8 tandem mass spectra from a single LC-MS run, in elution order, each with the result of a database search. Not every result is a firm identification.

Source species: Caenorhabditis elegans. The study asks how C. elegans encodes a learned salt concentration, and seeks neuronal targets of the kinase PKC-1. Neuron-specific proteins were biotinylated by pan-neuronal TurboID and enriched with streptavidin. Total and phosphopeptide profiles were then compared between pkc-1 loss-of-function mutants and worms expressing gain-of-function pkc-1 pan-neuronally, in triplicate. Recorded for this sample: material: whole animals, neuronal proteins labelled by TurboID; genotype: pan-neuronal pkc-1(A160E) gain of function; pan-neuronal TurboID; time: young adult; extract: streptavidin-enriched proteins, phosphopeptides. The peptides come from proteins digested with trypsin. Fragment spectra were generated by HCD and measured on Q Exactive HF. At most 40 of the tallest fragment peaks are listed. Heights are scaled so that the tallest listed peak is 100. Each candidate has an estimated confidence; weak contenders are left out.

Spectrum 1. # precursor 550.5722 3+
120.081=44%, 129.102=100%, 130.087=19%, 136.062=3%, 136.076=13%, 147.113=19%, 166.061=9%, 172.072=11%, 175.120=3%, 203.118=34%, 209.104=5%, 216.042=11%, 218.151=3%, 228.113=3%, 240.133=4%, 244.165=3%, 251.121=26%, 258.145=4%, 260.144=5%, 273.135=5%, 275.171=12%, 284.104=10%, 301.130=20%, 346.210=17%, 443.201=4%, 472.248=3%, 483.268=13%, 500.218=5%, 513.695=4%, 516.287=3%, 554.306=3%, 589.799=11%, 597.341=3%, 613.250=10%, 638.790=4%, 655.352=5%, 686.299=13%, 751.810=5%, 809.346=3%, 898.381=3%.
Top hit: FMKEDTY[Phospho]TAHAGAK
Match confidence: 98%
PTMs: phosphorylation on Y7; Elemental formula: C69H105N18O25PS; Precursor mass error: -0.5 ppm; Explained intensity: 70%; Bonds covered: 11 of 13; Residues the ladder does not order: K3-D5
Annotated peaks:
120.081=44% <imm F>, 129.102=100% <y1-H2O>, 130.087=19% <y1-NH3>, 136.062=3% <n/a>, 136.076=13% <imm Y>, 147.113=19% <y1>, 166.061=9% <n/a>, 172.072=11% <n/a>, 175.120=3% <n/a>, 203.118=34% <n/a>, 209.104=5% <AH internal>, 216.042=11% <imm Y(ph)>, 218.151=3% <y2>, 228.113=3% <n/a>, 240.133=4% <n/a>, 244.165=3% <n/a>, 251.121=26% <a2>, 258.145=4% <y3-NH3>, 260.144=5% <MK internal>, 273.135=5% <n/a>, 275.171=12% <y3>, 284.104=10% <n/a>, 301.130=20% <n/a>, 346.210=17% <y4>, 443.201=4% <n/a>, 472.248=3% <n/a>, 483.268=13% <y5>, 500.218=5% <y9(2+)>, 513.695=4% <n/a>, 516.287=3% <n/a>, 554.306=3% <y6>, 589.799=11% <n/a>, 597.341=3% <n/a>, 613.250=10% <y11-H2O(2+)>, 638.790=4% <n/a>, 655.352=5% <y7>, 686.299=13% <y12(2+)>, 751.810=5% <y13(2+)>, 809.346=3% <n/a>, 898.381=3% <y8>.

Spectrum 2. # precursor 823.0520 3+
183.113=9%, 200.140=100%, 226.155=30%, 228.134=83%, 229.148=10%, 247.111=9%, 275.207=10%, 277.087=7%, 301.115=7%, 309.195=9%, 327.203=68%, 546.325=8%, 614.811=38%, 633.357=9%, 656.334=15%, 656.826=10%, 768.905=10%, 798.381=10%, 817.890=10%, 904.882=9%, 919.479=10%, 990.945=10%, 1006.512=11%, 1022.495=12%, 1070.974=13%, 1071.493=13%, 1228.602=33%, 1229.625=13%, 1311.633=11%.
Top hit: NLVM[Oxidation]EETPKT[Phospho]PEQEKEQNVK
Match confidence: 90%
PTMs: oxidation on M4 and phosphorylation on T10; Elemental formula: C100H168N27O41PS; Precursor mass error: -0.3 ppm; Explained intensity: 72%; Bonds covered: 4 of 19; Residues the ladder does not order: N1-L2, M4-T7, P8-T10, P11-K20
Annotated peaks:
183.113=9% <n/a>, 200.140=100% <a2>, 226.155=30% <PK internal>, 228.134=83% <b2>, 229.148=10% <n/a>, 247.111=9% <VM[Oxidation] internal>, 275.207=10% <n/a>, 277.087=7% <M[Oxidation]E internal>, 301.115=7% <n/a>, 309.195=9% <b3-H2O>, 327.203=68% <b3>, 546.325=8% <n/a>, 614.811=38% <y10(2+)>, 633.357=9% <n/a>, 656.334=15% <y11-H3PO4(2+)>, 656.826=10% <n/a>, 768.905=10% <y13-H3PO4(2+)>, 798.381=10% <n/a>, 817.890=10% <y13(2+)>, 904.882=9% <n/a>, 919.479=10% <n/a>, 990.945=10% <n/a>, 1006.512=11% <n/a>, 1022.495=12% <n/a>, 1070.974=13% <y17(2+)>, 1071.493=13% <n/a>, 1228.602=33% <y10>, 1229.625=13% <n/a>, 1311.633=11% <n/a>.

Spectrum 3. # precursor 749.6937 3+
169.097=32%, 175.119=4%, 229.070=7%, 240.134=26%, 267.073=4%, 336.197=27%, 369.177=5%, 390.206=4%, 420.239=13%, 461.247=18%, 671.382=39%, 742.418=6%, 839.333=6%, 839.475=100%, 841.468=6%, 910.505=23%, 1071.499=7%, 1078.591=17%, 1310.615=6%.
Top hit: VS[Phospho]AEEEKTSQPAAPAPIATNR
Match confidence: 98%
PTMs: phosphorylation on S2; Elemental formula: C91H152N27O37P; Precursor mass error: +0.6 ppm; Explained intensity: 94%; Bonds covered: 9 of 20; Residues the ladder does not order: V1-S2, A3-Q10, P11-A12, P16-I17, T19-N20
Annotated peaks:
169.097=32% <b2-H3PO4>, 175.119=4% <y1>, 229.070=7% <n/a>, 240.134=26% <b3-H3PO4>, 267.073=4% <b2>, 336.197=27% <y6(2+)>, 369.177=5% <b4-H3PO4>, 390.206=4% <y3>, 420.239=13% <y8(2+)>, 461.247=18% <y4>, 671.382=39% <y6>, 742.418=6% <y7>, 839.333=6% <n/a>, 839.475=100% <y8>, 841.468=6% <n/a>, 910.505=23% <y9>, 1071.499=7% <b10-H3PO4>, 1078.591=17% <y11>, 1310.615=6% <b13-H3PO4>.

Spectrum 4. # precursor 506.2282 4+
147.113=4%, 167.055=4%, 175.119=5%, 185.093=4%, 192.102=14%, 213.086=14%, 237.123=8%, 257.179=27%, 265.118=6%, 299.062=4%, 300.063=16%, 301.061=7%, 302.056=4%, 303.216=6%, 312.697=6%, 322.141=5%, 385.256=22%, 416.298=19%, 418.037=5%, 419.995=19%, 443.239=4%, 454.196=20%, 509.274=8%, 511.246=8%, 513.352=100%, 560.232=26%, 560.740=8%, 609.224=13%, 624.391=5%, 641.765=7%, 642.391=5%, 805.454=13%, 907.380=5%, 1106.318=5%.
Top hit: YTHRS[Phospho]VT[Phospho]PDYEPLRK
Match confidence: 70%
Other candidates: YT[Phospho]HRSVT[Phospho]PDYEPLRK, 15%; Y[Phospho]THRSVT[Phospho]PDYEPLRK, 5%
Annotated peaks (first sequence):
147.113=4% <y1>, 167.055=4% <n/a>, 175.119=5% <n/a>, 185.093=4% <PD-CO internal>, 192.102=14% <n/a>, 213.086=14% <PD internal>, 237.123=8% <a2>, 257.179=27% <y4(2+)>, 265.118=6% <b2>, 299.062=4% <n/a>, 300.063=16% <n/a>, 301.061=7% <n/a>, 302.056=4% <n/a>, 303.216=6% <y2>, 312.697=6% <y5-H2O(2+)>, 322.141=5% <n/a>, 385.256=22% <n/a>, 416.298=19% <y3>, 418.037=5% <n/a>, 419.995=19% <n/a>, 443.239=4% <n/a>, 454.196=20% <b7-H3PO4(2+)>, 509.274=8% <y8(2+)>, 511.246=8% <n/a>, 513.352=100% <y4>, 560.232=26% <b9-H3PO4(2+)>, 560.740=8% <n/a>, 609.224=13% <b9(2+)>, 624.391=5% <y5-H2O>, 641.765=7% <b10-H3PO4(2+)>, 642.391=5% <y5>, 805.454=13% <y6>, 907.380=5% <b7-H3PO4>, 1106.318=5% <n/a>.

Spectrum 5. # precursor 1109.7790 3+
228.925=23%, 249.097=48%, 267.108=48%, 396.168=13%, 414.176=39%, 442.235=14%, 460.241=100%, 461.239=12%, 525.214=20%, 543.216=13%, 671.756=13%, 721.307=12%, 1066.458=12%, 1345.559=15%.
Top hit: EHFEPEDDHS[Phospho]HVVGSQEYSASGS[Phospho]PVPSEK
Match confidence: 25%
Other candidates: EHFEPEDDHS[Phospho]HVVGSQEYSAS[Phospho]GSPVPSEK, 5%; EHFEPEDDHS[Phospho]HVVGSQEYS[Phospho]ASGSPVPSEK, 5%
Annotated peaks (first sequence):
228.925=23% <n/a>, 249.097=48% <b2-H2O>, 267.108=48% <b2>, 396.168=13% <b3-H2O>, 414.176=39% <b3>, 442.235=14% <y4-H2O>, 460.241=100% <y4>, 461.239=12% <n/a>, 525.214=20% <b4-H2O>, 543.216=13% <b4>, 671.756=13% <b11-H3PO4(2+)>, 721.307=12% <n/a>, 1066.458=12% <n/a>, 1345.559=15% <n/a>.

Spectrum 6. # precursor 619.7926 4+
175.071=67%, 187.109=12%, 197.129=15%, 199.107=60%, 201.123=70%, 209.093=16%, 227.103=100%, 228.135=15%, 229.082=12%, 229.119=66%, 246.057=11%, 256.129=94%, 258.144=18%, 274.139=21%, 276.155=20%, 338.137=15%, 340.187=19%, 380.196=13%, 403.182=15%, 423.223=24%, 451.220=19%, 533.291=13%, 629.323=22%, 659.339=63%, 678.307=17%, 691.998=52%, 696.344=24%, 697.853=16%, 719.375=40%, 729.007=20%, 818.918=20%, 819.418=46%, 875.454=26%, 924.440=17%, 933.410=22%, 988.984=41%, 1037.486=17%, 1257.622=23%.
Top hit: SSVEPEILEHPVKSES[Phospho]DKEEK
Match confidence: 65%
Other candidates: SSVEPEILEHPVKS[Phospho]ESDKEEK, 35%
Annotated peaks (first sequence):
175.071=67% <b2>, 187.109=12% <SV internal>, 197.129=15% <PV internal>, 199.107=60% <EP-CO internal>, 201.123=70% <VE-CO internal>, 209.093=16% <EP-H2O internal>, 227.103=100% <EP internal>, 228.135=15% <n/a>, 229.082=12% <n/a>, 229.119=66% <VE internal>, 246.057=11% <n/a>, 256.129=94% <b3-H2O>, 258.144=18% <y2-H2O>, 274.139=21% <b3>, 276.155=20% <y2>, 338.137=15% <n/a>, 340.187=19% <PEI internal>, 380.196=13% <LEH internal>, 403.182=15% <b4>, 423.223=24% <n/a>, 451.220=19% <n/a>, 533.291=13% <y4>, 629.323=22% <y11-H3PO4(2+)>, 659.339=63% <b12(2+)>, 678.307=17% <y11(2+)>, 691.998=52% <y17(3+)>, 696.344=24% <n/a>, 697.853=16% <y12-H3PO4(2+)>, 719.375=40% <PEILEH internal>, 729.007=20% <n/a>, 818.918=20% <y14-H3PO4(2+)>, 819.418=46% <n/a>, 875.454=26% <y15-H3PO4(2+)>, 924.440=17% <y15(2+)>, 933.410=22% <y8-H3PO4>, 988.984=41% <n/a>, 1037.486=17% <y17(2+)>, 1257.622=23% <y11-H3PO4>.

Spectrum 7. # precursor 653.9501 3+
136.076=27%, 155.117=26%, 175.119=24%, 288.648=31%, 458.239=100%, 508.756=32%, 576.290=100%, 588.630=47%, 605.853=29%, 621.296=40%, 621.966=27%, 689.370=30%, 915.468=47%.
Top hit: S[Phospho]LPRNS[Phospho]ETPELHYTR
Match confidence: 35%
Other candidates: SLPRNS[Phospho]ET[Phospho]PELHYTR, 25%; S[Phospho]LPRNSET[Phospho]PELHYTR, 25%
Annotated peaks (first sequence):
136.076=27% <imm Y>, 155.117=26% <n/a>, 175.119=24% <y1>, 288.648=31% <y4(2+)>, 458.239=100% <y7(2+)>, 508.756=32% <y8(2+)>, 576.290=100% <y4>, 588.630=47% <n/a>, 605.853=29% <n/a>, 621.296=40% <p-H3PO4(3+)>, 621.966=27% <n/a>, 689.370=30% <y5>, 915.468=47% <y7>.

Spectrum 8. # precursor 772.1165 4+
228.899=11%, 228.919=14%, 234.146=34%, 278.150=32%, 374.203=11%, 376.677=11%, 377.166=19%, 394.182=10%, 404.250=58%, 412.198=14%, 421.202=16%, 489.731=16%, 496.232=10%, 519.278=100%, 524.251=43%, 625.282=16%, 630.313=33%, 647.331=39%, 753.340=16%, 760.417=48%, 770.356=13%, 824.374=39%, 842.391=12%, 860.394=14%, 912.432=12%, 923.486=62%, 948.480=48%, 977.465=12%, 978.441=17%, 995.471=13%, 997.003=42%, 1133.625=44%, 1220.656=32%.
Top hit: QQHFTQAAT[Phospho]PPPTNHESPLYLQNGLSK picked at isotope +1
Match confidence: 25%
Other candidates: VEAVS[Phospho]IAIDDGKGRMLLGSDVNY[Phospho]YIAR, 25%; VEAVS[Phospho]IAIDDGKGRMLLGSDVNYY[Phospho]IAR, 15%
Annotated peaks (first sequence):
228.899=11% <n/a>, 228.919=14% <n/a>, 234.146=34% <y2>, 278.150=32% <n/a>, 374.203=11% <n/a>, 376.677=11% <b6-H2O(2+)>, 377.166=19% <b6-NH3(2+)>, 394.182=10% <b3>, 404.250=58% <y4>, 412.198=14% <b7-H2O(2+)>, 421.202=16% <b7(2+)>, 489.731=16% <n/a>, 496.232=10% <n/a>, 519.278=100% <n/a>, 524.251=43% <n/a>, 625.282=16% <b5-NH3>, 630.313=33% <n/a>, 647.331=39% <n/a>, 753.340=16% <b6-NH3>, 760.417=48% <n/a>, 770.356=13% <b6>, 824.374=39% <b7-NH3>, 842.391=12% <n/a>, 860.394=14% <n/a>, 912.432=12% <b8>, 923.486=62% <n/a>, 948.480=48% <n/a>, 977.465=12% <n/a>, 978.441=17% <n/a>, 995.471=13% <b9-H3PO4>, 997.003=42% <n/a>, 1133.625=44% <n/a>, 1220.656=32% <n/a>.